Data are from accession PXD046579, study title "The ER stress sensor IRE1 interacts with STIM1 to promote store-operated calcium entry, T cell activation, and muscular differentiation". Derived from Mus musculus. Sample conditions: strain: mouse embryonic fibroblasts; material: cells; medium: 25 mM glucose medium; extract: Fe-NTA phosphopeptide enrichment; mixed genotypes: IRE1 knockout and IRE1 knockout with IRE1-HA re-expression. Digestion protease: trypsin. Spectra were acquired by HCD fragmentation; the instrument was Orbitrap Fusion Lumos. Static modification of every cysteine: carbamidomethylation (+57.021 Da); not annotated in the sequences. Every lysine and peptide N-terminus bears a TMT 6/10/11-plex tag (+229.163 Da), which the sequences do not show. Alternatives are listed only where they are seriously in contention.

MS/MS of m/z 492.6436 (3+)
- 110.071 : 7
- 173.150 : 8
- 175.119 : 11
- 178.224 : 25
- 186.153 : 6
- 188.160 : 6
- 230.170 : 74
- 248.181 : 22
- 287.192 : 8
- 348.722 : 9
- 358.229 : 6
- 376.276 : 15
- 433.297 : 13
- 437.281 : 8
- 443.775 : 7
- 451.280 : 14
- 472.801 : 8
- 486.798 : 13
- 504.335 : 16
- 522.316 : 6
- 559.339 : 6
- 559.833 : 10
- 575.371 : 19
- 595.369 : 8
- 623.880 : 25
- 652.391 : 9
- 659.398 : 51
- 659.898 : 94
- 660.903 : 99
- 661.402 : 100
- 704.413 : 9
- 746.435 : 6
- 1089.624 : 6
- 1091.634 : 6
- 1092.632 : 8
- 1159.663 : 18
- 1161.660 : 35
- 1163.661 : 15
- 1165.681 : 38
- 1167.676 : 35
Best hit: GAGKEAAGK [high, 90%]
Modifications: only the fixed ones; Calculated monoisotopic mass: 1474.9076 Da; Mass error: +0.9 ppm; From protein: Heterogeneous nuclear ribonucleoprotein U (Hnrnpu, Q8VEK3); Position in protein: 173-181; Species: Mus musculus; Stretches of unproven order: G3-K4
Peak identities:
| m/z | ion |
|---|---|
| 376.28 | y1 +K |
| 433.30 | y2 +G |
| 504.34 | y3 +A |
| 575.37 | y4 +A |
| 704.41 | y5 +E |
| 595.37 | y8 2+ +AGK |
| 287.19 | b1 +G |
| 358.23 | b2 +A |
| 451.28 | b5 2+ +GKE |
| 486.80 | b6 2+ +A |
| 522.32 | b7 2+ +A |
| 230.17 | whole tag |